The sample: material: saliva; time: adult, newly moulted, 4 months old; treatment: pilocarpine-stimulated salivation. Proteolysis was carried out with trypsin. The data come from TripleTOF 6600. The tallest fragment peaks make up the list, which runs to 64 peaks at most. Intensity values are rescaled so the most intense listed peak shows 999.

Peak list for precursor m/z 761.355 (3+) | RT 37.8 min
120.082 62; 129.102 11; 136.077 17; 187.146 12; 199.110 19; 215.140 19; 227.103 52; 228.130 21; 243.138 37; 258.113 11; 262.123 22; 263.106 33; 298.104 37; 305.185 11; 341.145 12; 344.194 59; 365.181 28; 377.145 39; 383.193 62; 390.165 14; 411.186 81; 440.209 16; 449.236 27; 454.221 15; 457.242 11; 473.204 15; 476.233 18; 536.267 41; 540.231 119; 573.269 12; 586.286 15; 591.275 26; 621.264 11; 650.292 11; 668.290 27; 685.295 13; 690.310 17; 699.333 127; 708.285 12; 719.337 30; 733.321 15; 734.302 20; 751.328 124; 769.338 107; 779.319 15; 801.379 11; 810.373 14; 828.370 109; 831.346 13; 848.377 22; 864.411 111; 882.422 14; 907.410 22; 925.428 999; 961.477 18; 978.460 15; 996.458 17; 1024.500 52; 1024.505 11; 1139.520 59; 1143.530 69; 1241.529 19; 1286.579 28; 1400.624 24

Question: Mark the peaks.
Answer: 305.185 is y3 +SAK; 449.236 is y5 +GS; 536.267 is y6 +S; 699.333 is y7 +Y; 828.370 is y8 +E; 925.428 is y9 +P; 1024.500 is y10 +V; 1139.520 is y11 +D; 1286.579 is y12 +F; 1400.624 is y13 +N; 298.104 is b3 +[Gln->pyro-Glu]-QGE; 411.186 is b4 +L; 540.231 is b5 +E; 668.290 is b6 +Q; 769.338 is b7 +T; 882.422 is b8 +L; 996.458 is b9 +N; 1143.530 is b10 +F; 129.102 is y1-H2O; 810.373 is y8-H2O; 907.410 is y9-H2O; 751.328 is b7-H2O; 864.411 is b8-H2O; 978.460 is b9-H2O; 1241.529 is b11-NH3; 383.193 is a4; 187.146 is int(TL-CO); 199.110 is int(PE-CO); 215.140 is int(TL); 227.103 is int(PE); 228.130 is int(LN); 243.138 is int(EL); 258.113 is int(EQ); 262.123 is int(NF); 263.106 is int(FD); 377.145 is int(NFD); 390.165 is int(PEY); 457.242 is int(QTLN); 120.082 is immonium F; 136.077 is immonium Y

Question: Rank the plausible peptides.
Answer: [Gln->pyro-Glu]-QGELEQTLNFDVPEYSGSSAK
Estimated confidence: confident
Could also be: none found

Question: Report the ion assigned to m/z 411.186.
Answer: mz=411.186; ion=b4; description=the first 4 residues (QGEL), charge 1+

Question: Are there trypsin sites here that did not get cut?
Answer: Missed sites: 0.

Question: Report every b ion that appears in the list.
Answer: b3, b4, b5, b6, b7, b8, b9 and b10.

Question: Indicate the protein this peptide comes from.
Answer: TEP1-F (Q8IT76), residues 78 to 98.